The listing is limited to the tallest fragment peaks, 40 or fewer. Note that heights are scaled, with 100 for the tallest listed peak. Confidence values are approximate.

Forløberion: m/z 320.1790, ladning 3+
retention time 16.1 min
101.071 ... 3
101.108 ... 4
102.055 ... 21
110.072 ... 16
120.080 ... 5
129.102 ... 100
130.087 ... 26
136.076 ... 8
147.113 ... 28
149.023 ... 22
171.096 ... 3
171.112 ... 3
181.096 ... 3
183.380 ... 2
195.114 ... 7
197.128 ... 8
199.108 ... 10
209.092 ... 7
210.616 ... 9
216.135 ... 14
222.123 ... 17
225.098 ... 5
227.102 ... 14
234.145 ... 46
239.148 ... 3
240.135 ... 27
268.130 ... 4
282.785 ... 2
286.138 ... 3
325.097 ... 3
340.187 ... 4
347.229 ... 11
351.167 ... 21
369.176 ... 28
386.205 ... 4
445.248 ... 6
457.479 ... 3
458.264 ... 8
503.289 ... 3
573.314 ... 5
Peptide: QKEPEISK
Probability correct: 98%
Molecular formula: C41H71N11O15
Calculated mass: 957.5131 Da
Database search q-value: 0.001
Ion assignments:
| m/z | ion |
|---|---|
| 101.071 | a1+ |
| 101.108 | Imm-K |
| 102.055 | Imm-E |
| 120.080 | b2-H2O++ |
| 129.102 | y1-H2O+ |
| 130.087 | y1-NH3+ |
| 147.113 | y1+ |
| 199.108 | internal EP-CO |
| 209.092 | internal EP-H2O |
| 216.135 | y2-H2O+ |
| 227.102 | internal EP |
| 234.145 | y2+ |
| 239.148 | b2-H2O+ |
| 240.135 | b2-NH3+ |
| 340.187 | internal PEI |
| 347.229 | y3+ |
| 369.176 | b3-NH3+ |
| 386.205 | b3+ |
| 458.264 | y4-H2O+ |

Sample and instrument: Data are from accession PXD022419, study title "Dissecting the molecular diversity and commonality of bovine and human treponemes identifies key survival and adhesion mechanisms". The sample was digested using trypsin. The peptides were measured on Q Exactive.